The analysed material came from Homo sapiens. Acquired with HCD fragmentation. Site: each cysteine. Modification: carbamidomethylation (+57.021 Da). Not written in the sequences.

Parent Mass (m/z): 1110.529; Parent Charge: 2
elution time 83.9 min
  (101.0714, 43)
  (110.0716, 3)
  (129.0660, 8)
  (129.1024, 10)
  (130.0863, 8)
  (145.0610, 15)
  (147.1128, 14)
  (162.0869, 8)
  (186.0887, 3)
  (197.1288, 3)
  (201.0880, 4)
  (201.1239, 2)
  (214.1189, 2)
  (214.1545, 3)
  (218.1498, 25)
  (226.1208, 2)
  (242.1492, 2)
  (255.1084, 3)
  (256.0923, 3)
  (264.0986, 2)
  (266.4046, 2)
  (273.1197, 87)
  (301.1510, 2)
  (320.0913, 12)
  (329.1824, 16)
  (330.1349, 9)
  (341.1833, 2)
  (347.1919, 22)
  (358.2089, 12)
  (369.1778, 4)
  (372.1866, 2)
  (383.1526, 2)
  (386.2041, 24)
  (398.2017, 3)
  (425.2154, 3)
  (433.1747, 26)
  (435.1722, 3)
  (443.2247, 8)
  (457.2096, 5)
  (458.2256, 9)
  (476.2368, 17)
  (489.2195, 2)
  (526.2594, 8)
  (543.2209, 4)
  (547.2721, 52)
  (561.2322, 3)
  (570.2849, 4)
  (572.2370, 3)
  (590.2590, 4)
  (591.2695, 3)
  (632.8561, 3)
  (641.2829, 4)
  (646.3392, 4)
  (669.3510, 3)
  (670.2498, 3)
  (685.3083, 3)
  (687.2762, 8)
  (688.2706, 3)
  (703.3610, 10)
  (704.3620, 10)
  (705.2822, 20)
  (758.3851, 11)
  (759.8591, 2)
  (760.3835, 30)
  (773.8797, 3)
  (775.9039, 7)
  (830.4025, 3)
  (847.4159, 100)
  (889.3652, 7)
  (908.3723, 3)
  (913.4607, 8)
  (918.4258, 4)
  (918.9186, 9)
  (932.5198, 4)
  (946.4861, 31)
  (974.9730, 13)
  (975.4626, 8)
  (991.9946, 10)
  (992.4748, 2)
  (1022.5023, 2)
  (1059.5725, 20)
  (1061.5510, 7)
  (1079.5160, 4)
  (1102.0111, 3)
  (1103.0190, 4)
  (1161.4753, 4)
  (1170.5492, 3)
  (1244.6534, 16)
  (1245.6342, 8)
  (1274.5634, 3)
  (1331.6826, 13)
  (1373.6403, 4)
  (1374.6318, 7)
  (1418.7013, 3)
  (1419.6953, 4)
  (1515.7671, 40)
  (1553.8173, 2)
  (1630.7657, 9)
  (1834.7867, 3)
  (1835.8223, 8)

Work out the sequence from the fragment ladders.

The precursor at m/z 1110.529 with charge 2+ has a neutral mass of 2219.043 Da.

Series: y; read from: C-terminus; start: water plus a proton (19.018):
y1 147.1128: +128.0950 = K
y2 218.1498: +71.0370 = A
y3 347.1919: +129.0421 = E
y4 476.2368: +129.0449 = E
y5 547.2721: +71.0353 = A
y6 646.3392: +99.0671 = V
y7 703.3610: +57.0218 = G
y8 760.3835: +57.0225 = G
y9 847.4159: +87.0324 = S
y10 946.4861: +99.0702 = V
y11 1059.5725: +113.0864 = L/I
y13 1244.6534: +185.0809 = possibly A + N, or G + Q (order not shown)
y14 1331.6826: +87.0292 = S
y15 1418.7013: +87.0187 = S
y16 1515.7671: +97.0658 = P
From the last y ion to the whole peptide (MH+): 704.28 = residues not identified by this step

Stepping through the b ions from the N-terminus, beginning from a proton (1.007):
b2 145.0610: +144.0537 = possibly G + S (order not shown)
b3 273.1197: +128.0587 = Q
b4 386.2041: +113.0844 = L/I
b5 443.2247: +57.0206 = G
b6 590.2590: +147.0343 = M(+15.99)
b7 705.2822: +115.0232 = D
b9 889.3652: +184.0830 = possibly P + S (order not shown)
b? 1161.4753: +272.1101 = residues not identified by this step
b? 1274.5634: +113.0881 = L/I
b? 1373.6403: +99.0769 = V

Partial sequence: [144.0537]QLGM(ox)DPSS[185.0809]LVSGGVAEEAK. I and L are not distinguished.

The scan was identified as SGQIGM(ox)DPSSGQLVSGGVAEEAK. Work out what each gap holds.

144.0537 Da is SG, whose residues add up to 144.053.
185.0809 Da is GQ, whose residues add up to 185.080.
The peptide's calculated mass is 2219.038 Da.

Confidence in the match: very strong
Matched peaks: [(147.1128, "y1"), (218.1498, "y2"), (347.1919, "y3"), (476.2368, "y4"), (547.2721, "y5"), (646.3392, "y6"), (703.3610, "y7"), (760.3835, "y8"), (847.4159, "y9"), (946.4861, "y10"), (1059.5725, "y11"), (1244.6534, "y13"), (1331.6826, "y14"), (1418.7013, "y15"), (1515.7671, "y16"), (758.3851, "y16++"), (145.0610, "b2"), (273.1197, "b3"), (386.2041, "b4"), (443.2247, "b5"), (590.2590, "b6"), (705.2822, "b7"), (889.3652, "b9"), (1161.4753, "b12"), (1274.5634, "b13"), (1373.6403, "b14"), (129.1024, "y1-H2O"), (130.0863, "y1-NH3"), (201.1239, "y2-NH3"), (329.1824, "y3-H2O"), (458.2256, "y4-H2O"), (255.1084, "b3-H2O"), (256.0923, "b3-NH3"), (369.1778, "b4-NH3"), (425.2154, "b5-H2O"), (526.2594, "b6-CH4SO"), (687.2762, "b7-H2O"), (358.2089, "a4"), (1102.0111, "precursor-NH3++"), (186.0887, "int GQ"), (201.0880, "int AE"), (214.1189, "int GGV"), (214.1545, "int QI-CO"), (242.1492, "int QI"), (301.1510, "int VSGG"), (320.0913, "int GM(ox)D"), (433.1747, "int IGM(ox)D"), (570.2849, "int PSSGQL"), (101.0714, "imm(Q)"), (1419.6953, "y15 M+1")]